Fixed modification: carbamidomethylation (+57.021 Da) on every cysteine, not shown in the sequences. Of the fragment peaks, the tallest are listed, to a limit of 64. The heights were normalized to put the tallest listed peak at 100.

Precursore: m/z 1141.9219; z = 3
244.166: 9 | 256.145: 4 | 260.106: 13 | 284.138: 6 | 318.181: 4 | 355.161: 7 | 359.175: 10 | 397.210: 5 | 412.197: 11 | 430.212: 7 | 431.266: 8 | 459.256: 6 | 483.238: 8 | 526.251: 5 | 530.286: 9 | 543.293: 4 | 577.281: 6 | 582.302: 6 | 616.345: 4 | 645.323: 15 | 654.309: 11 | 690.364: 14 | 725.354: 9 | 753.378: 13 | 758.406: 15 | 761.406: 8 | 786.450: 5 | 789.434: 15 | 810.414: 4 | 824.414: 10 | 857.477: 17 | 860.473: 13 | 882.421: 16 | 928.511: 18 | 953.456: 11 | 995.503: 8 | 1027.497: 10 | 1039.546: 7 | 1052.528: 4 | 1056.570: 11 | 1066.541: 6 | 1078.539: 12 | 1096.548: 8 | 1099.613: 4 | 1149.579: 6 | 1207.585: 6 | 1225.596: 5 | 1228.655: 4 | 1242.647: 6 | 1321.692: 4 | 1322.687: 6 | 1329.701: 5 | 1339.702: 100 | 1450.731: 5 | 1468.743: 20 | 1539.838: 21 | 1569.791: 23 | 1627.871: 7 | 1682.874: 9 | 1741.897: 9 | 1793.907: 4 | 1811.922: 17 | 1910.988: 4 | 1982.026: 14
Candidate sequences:
- MQVAFLVAPEGIEQVELTEPWQAVIDAGGTPK [99%]
Formula: C155H243N37O48S
Calculated mass: 3422.7432 Da
Intensity explained: 68%
Backbone bonds with an ion: 21 of 31
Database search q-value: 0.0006
Order not shown by the fragments: M1-Q2, P9-Q14, D26-A27, G28-T30, P31-K32
Peak labels:
244.166: 9 <y2> | 256.145: 4 <internal PW-28> | 260.106: 13 <b2> | 284.138: 6 <internal PW> | 318.181: 4 <internal VAF> | 355.161: 7 <internal APEG> | 359.175: 10 <b3> | 397.210: 5 <internal VAPE> | 412.197: 11 <internal PWQ> | 430.212: 7 <b4> | 431.266: 8 <internal VAFL> | 459.256: 6 <y5> | 483.238: 8 <internal PWQA> | 526.251: 5 <internal PEGIE> | 530.286: 9 <n/a> | 543.293: 4 <n/a> | 577.281: 6 <b5> | 582.302: 6 <internal PWQAV> | 616.345: 4 <n/a> | 645.323: 15 <y7> | 654.309: 11 <internal PEGIEQ> | 690.364: 14 <b6> | 725.354: 9 <n/a> | 753.378: 13 <n/a> | 758.406: 15 <y8> | 761.406: 8 <n/a> | 786.450: 5 <n/a> | 789.434: 15 <b7> | 810.414: 4 <n/a> | 824.414: 10 <n/a> | 857.477: 17 <y9> | 860.473: 13 <b8> | 882.421: 16 <n/a> | 928.511: 18 <y10> | 953.456: 11 <n/a> | 995.503: 8 <n/a> | 1027.497: 10 <n/a> | 1039.546: 7 <y11-17> | 1052.528: 4 <n/a> | 1056.570: 11 <y11> | 1066.541: 6 <n/a> | 1078.539: 12 <n/a> | 1096.548: 8 <n/a> | 1099.613: 4 <n/a> | 1149.579: 6 <n/a> | 1207.585: 6 <n/a> | 1225.596: 5 <n/a> | 1228.655: 4 <n/a> | 1242.647: 6 <y12> | 1321.692: 4 <y13-18> | 1322.687: 6 <y13-17> | 1329.701: 5 <n/a> | 1339.702: 100 <y13> | 1450.731: 5 <y14-18> | 1468.743: 20 <y14> | 1539.838: 21 <n/a> | 1569.791: 23 <y15> | 1627.871: 7 <n/a> | 1682.874: 9 <y16> | 1741.897: 9 <b16> | 1793.907: 4 <y17-18> | 1811.922: 17 <y17> | 1910.988: 4 <y18> | 1982.026: 14 <n/a>

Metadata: Biological source: Streptomyces rimosus subsp. rimosus. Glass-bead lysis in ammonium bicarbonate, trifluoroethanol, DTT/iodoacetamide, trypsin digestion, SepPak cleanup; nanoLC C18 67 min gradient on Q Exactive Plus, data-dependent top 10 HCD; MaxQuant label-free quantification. Sample conditions: material: cells. Protease: trypsin. Fragments with a clear isotope pattern were recalculated as singly charged ions.